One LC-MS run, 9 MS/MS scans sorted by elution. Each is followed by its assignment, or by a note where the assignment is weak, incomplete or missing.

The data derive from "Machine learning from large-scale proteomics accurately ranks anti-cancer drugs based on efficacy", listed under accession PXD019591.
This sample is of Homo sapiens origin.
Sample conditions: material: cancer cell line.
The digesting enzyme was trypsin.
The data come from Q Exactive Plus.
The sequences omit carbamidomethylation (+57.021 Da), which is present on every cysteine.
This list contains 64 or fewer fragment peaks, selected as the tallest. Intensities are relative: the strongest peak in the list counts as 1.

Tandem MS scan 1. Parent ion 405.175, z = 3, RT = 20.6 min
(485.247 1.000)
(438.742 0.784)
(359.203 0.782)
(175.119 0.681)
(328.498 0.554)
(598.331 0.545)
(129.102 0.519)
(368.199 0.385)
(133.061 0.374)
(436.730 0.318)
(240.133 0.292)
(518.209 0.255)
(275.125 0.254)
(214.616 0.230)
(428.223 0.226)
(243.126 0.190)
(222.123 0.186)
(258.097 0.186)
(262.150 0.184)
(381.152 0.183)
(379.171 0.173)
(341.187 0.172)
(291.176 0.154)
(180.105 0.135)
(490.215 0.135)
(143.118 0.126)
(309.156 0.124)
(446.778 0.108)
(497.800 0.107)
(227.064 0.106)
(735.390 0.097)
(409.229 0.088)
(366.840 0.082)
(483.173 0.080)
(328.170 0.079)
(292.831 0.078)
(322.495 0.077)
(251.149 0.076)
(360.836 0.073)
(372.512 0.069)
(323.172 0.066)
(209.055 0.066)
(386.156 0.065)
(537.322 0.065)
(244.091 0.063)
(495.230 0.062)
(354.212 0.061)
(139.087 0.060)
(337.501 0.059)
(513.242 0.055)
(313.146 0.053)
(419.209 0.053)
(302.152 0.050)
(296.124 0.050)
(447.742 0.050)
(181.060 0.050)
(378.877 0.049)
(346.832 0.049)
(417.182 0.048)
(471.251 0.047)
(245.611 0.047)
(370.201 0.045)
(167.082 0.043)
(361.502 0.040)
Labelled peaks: 175.119 y(1), 262.150 y(2), 359.203 y(3), 180.105 y(3)(2+), 417.182 y(7)(2+), 244.091 b(2), 381.152 b(3), 518.209 b(4), 428.223 y(4)-H3PO4, 214.616 y(4)-H3PO4(2+), 485.247 y(5)-H3PO4, 243.126 y(5)-H3PO4(2+), 598.331 y(6)-H3PO4, 735.390 y(7)-H3PO4, 368.199 y(7)-H3PO4(2+), 436.730 y(8)-H3PO4(2+), 227.064 b(2)-NH3, 379.171 b(7)-H3PO4(2+), 490.215 a(4), 372.512 p-H3PO4(3+), 251.149 int HL, 275.125 int HH
Sequence: DQHHLGS[+79.9663]PSR
Match probability: 0.99
Protein: Bromodomain-containing protein 9 (BRD9, Q9H8M2)
Taxon: Homo sapiens

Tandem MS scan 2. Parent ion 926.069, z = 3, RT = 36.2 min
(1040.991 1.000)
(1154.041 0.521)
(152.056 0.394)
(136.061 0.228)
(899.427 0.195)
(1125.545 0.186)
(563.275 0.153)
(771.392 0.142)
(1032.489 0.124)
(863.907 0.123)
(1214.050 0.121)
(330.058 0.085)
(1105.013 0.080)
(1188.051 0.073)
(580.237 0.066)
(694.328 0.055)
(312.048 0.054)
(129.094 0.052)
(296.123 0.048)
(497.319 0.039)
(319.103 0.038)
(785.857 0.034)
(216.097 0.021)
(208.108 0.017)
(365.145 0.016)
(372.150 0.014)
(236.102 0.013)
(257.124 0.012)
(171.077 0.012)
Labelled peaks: 497.319 y(4), 771.392 y(7), 1125.545 y(10), 563.275 y(10)(2+), 785.857 y(14)(2+), 863.907 y(15)(2+), 899.427 y(16)(2+), 1040.991 y(18)(2+), 1154.041 y(20)(2+), 216.097 b(3), 372.150 b(5)-H3PO4
Sequence: AGSSS[+79.9663]PEPWARPSCTPQEGGCPRPK
Match probability: 0.75
Other contenders: AGSS[+79.9663]SPEPWARPSCTPQEGGCPRPK 0.10
Positional isomers that this scan does not fully resolve.
Protein: Myb-related transcription factor, partner of profilin (MYPOP, Q86VE0)
Taxon: Homo sapiens

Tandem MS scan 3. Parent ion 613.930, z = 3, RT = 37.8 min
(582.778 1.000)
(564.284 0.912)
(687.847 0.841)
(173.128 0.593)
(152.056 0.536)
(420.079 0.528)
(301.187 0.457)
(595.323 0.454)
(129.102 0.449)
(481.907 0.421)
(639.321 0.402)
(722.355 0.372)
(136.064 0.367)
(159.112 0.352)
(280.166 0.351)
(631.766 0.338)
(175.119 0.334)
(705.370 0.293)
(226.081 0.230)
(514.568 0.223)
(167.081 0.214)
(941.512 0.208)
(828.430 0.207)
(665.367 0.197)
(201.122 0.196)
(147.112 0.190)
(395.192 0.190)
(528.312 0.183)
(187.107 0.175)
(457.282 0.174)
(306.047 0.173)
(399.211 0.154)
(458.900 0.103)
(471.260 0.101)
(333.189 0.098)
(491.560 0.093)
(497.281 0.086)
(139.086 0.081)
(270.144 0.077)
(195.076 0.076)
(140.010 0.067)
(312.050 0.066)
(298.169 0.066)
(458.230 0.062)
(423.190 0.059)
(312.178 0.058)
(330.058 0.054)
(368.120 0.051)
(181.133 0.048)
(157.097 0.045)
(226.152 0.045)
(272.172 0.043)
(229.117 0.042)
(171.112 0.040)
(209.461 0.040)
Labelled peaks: 175.119 y(1), 312.178 y(2), 399.211 y(3), 595.323 y(5), 298.169 y(5)(2+), 631.766 y(11)(2+), 491.560 y(13)(3+), 201.122 b(2), 368.120 b(3), 582.778 y(11)-H3PO4(2+), 639.321 y(12)-H3PO4(2+), 687.847 y(13)-H3PO4(2+), 270.144 b(3)-H3PO4, 173.128 a(2)
Sequence: SLS[+79.9663]PLGGRDDS[+79.9663]PVSHR
Match probability: 0.90
Other contenders: S[+79.9663]LSPLGGRDDS[+79.9663]PVSHR 0.05
Positional isomers that this scan does not fully resolve.
Protein: Cyclin-dependent kinase 13 (CDK13, Q14004)
Taxon: Homo sapiens

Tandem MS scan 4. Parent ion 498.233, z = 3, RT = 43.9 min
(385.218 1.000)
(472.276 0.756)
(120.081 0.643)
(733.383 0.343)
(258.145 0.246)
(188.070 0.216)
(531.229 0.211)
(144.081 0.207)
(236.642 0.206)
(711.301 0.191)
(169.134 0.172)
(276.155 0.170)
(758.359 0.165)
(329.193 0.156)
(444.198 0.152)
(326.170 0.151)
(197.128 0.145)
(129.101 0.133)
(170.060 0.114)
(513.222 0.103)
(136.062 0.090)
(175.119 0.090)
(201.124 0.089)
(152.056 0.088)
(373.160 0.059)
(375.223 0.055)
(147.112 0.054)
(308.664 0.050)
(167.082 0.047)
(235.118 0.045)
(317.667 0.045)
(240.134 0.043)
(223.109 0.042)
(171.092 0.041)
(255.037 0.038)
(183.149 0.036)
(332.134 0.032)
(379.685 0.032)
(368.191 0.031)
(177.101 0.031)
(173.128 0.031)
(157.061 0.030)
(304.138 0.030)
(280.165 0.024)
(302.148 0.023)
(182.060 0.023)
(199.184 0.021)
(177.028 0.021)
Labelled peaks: 147.112 y(1), 276.155 y(2), 375.223 y(3), 472.276 y(4), 236.642 y(4)(2+), 733.383 y(7), 255.037 b(2), 129.101 y(1)-H2O, 258.145 y(2)-H2O, 157.061 b(2)-H3PO4, 302.148 int GFP, 326.170 int PVE, 120.081 immonium F
Sequence: SS[+79.9663]PHASLGGFPVEK
Match probability: 0.55
Other contenders: SSPHAS[+79.9663]LGGFPVEK 0.20; S[+79.9663]SPHASLGGFPVEK 0.10
Positional isomers that this scan does not fully resolve.
Protein: Homeobox protein Hox-D13 (HOXD13, P35453)
Taxon: Homo sapiens

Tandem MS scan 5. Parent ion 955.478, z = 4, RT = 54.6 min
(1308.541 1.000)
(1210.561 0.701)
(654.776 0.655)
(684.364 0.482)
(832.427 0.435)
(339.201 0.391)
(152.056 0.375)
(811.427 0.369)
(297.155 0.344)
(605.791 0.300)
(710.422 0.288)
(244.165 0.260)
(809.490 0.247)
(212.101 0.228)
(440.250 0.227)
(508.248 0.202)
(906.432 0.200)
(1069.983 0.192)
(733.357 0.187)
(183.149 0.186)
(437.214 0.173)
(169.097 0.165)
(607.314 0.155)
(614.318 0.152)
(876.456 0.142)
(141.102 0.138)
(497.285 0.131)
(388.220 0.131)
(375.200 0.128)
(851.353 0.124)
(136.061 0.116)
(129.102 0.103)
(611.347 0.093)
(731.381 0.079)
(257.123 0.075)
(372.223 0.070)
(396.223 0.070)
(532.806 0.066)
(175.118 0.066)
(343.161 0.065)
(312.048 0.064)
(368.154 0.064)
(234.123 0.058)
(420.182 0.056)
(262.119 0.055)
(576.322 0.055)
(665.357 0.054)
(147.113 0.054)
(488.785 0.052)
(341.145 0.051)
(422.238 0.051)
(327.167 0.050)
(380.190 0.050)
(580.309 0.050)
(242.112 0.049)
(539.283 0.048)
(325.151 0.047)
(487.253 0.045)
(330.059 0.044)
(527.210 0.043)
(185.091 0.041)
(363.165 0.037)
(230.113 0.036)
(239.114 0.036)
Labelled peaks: 147.113 y(1), 244.165 y(2), 372.223 y(3), 684.364 y(6), 851.353 y(7), 527.210 y(9)(2+), 1308.541 y(12), 654.776 y(12)(2+), 611.347 b(5), 710.422 b(6), 809.490 b(7), 129.102 y(1)-H2O, 1210.561 y(12)-H3PO4, 605.791 y(12)-H3PO4(2+), 141.102 int AP-CO, 169.097 int AP, 185.091 int PS, 212.101 int PN, 230.113 int QT, 257.123 int QQ, 297.155 int PAQ, 327.167 int QTP, 339.201 int PLQ, 343.161 int PASS, 380.190 int APNP, 396.223 int PAQV, 437.214 int PGAPN, 440.250 int PLQT, 508.248 int PNPAQ, 607.314 int PNPAQV
Sequence: LIQQQVVTTASAPLQTPGAPNPAQVPASSDS[+79.9663]PSQQPK
Match probability: 0.75
Other contenders: LIQQQVVTTASAPLQTPGAPNPAQVPASS[+79.9663]DSPSQQPK 0.10
Positional isomers that this scan does not fully resolve.
Protein: E1A-binding protein p400 (EP400, Q96L91)
Taxon: Homo sapiens

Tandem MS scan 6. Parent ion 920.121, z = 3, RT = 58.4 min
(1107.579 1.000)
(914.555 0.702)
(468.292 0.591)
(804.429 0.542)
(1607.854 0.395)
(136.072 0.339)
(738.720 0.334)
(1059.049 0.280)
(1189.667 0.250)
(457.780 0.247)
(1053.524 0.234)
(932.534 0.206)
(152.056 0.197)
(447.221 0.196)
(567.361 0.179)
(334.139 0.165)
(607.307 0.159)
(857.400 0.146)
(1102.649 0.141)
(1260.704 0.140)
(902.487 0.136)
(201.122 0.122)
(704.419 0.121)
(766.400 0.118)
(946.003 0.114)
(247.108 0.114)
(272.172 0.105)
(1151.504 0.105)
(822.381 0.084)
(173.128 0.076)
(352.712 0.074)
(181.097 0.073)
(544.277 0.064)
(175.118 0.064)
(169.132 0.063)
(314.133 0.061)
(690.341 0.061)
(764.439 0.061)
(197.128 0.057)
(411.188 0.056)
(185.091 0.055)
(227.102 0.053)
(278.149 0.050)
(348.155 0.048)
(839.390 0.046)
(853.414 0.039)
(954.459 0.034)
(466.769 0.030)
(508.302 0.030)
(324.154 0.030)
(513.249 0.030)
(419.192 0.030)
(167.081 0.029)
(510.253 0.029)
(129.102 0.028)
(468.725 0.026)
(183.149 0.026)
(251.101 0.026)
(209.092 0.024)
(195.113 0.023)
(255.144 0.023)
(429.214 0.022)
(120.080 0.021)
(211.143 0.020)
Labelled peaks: 175.118 y(1), 272.172 y(2), 468.292 y(4), 567.361 y(5), 704.419 y(6), 352.712 y(6)(2+), 914.555 y(8), 457.780 y(8)(2+), 508.302 y(9)(2+), 1189.667 y(11), 1260.704 y(12), 1607.854 y(15), 804.429 y(15)(2+), 902.487 y(17)(2+), 946.003 y(18)(2+), 1059.049 y(20)(2+), 1107.579 y(21)(2+), 853.414 y(23)(3+), 201.122 b(2), 1151.504 b(10), 255.144 y(2)-NH3, 447.221 b(4)-H3PO4, 544.277 b(5)-H3PO4, 857.400 b(8)-H3PO4, 954.459 b(9)-H3PO4, 1053.524 b(10)-H3PO4, 173.128 a(2), 167.081 int SP-H2O, 169.132 int PV-CO, 183.149 int PL-CO, 185.091 int SP, 195.113 int PP, 197.128 int PV, 209.092 int PE-H2O, 211.143 int PL, 227.102 int PE, 251.101 int SY, 314.133 int PES, 324.154 int PPE, 348.155 int PSY, 411.188 int PPES, 419.192 int PSYA, 510.253 int PESPV, 607.307 int PPESPV
Sequence: ISYT[+79.9663]PPESPVPSYASSTPLHVPVPR
Match probability: 0.95
Protein: Transcription factor ETV6 (ETV6, P41212)
Taxon: Homo sapiens

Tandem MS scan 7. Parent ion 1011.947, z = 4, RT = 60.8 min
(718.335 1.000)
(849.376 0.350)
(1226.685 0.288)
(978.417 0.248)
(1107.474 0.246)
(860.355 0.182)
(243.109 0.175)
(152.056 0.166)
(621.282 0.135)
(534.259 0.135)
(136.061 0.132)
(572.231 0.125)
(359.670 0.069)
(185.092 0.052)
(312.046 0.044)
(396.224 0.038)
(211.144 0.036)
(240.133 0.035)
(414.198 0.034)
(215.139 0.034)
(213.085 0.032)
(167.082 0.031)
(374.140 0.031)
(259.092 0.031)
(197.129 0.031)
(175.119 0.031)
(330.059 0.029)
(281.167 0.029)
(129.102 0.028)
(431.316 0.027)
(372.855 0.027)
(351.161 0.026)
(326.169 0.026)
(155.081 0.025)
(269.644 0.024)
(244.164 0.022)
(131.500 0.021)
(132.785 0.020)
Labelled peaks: 621.282 y(6), 718.335 y(7), 359.670 y(7)(2+), 849.376 y(8), 978.417 y(9), 243.109 b(2), 860.355 b(8), 129.102 y(1)-H2O, 351.161 y(7)-NH3(2+), 155.081 int PG, 167.082 int PS-H2O, 185.092 int PS, 197.129 int TL-H2O, 215.139 int TL, 259.092 int EE, 396.224 int PGLQ, 414.198 int QPST, 572.231 int PSGSQD
Sequence: NQMGDSNISS[+79.9663]PGLQPSTQLSNLGSTETLEEMPSGSQDK
Match probability: 0.30
Other contenders: NQMGDSNISSPGLQPSTQLS[+79.9663]NLGSTETLEEMPSGSQDK 0.05; NQMGDSNISSPGLQPS[+79.9663]TQLSNLGSTETLEEMPSGSQDK 0.05; NQMGDSNISSPGLQPSTQLSNLGS[+79.9663]TETLEEMPSGSQDK 0.05
Positional isomers that this scan does not fully resolve.

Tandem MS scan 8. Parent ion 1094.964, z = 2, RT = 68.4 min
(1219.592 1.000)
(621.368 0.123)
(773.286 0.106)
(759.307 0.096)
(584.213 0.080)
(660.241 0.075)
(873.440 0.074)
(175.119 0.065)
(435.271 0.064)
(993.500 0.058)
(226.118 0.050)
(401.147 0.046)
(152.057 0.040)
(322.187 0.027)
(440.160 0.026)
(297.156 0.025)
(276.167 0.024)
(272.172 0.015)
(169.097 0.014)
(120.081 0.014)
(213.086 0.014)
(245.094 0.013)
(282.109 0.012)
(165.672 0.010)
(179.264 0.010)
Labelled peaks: 175.119 y(1), 322.187 y(2), 435.271 y(3), 621.368 y(5), 993.500 y(8), 1219.592 y(10), 245.094 b(2), 401.147 b(4)-H3PO4, 773.286 b(10)-H3PO4, 120.081 immonium F
Sequence: [+42.0106]-AMSS[+79.9663]GGSGGGVPEQEDSVLFR
Match probability: 0.40
Other contenders: [+42.0106]-AMS[+79.9663]SGGSGGGVPEQEDSVLFR 0.25; [+42.0106]-AMSSGGS[+79.9663]GGGVPEQEDSVLFR 0.25
Positional isomers that this scan does not fully resolve.
Protein: Survival motor neuron protein (SMN1, Q16637)
Taxon: Homo sapiens

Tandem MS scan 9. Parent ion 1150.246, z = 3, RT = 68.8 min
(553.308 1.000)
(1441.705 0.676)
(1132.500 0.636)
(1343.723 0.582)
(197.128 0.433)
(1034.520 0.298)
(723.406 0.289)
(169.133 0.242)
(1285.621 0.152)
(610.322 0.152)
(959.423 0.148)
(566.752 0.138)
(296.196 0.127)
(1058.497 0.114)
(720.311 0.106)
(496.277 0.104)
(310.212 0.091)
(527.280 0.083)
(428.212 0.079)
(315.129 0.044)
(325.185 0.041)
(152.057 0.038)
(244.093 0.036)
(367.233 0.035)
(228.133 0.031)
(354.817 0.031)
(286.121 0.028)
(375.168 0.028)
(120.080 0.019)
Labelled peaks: 553.308 y(5), 720.311 y(6), 1132.500 y(10), 566.752 y(10)(2+), 1441.705 y(13), 375.168 b(4), 959.423 b(9), 1058.497 b(10), 1285.621 b(12), 1034.520 y(10)-H3PO4, 1343.723 y(13)-H3PO4, 286.121 b(3)-H2O, 169.133 int PV-CO, 197.128 int PV, 228.133 int VQ, 244.093 int NE, 296.196 int PVV, 310.212 int IPV, 315.129 int AEN, 325.185 int VQP, 367.233 int PVVA, 428.212 int AENI, 496.277 int PVVAE, 610.322 int PVVAEN
Sequence: ATMAQNENVVVQPVVAENIPVIPLSDS[+79.9663]PPPSR
Match probability: 0.85
Protein: NK-tumor recognition protein (NKTR, P30414)
Taxon: Homo sapiens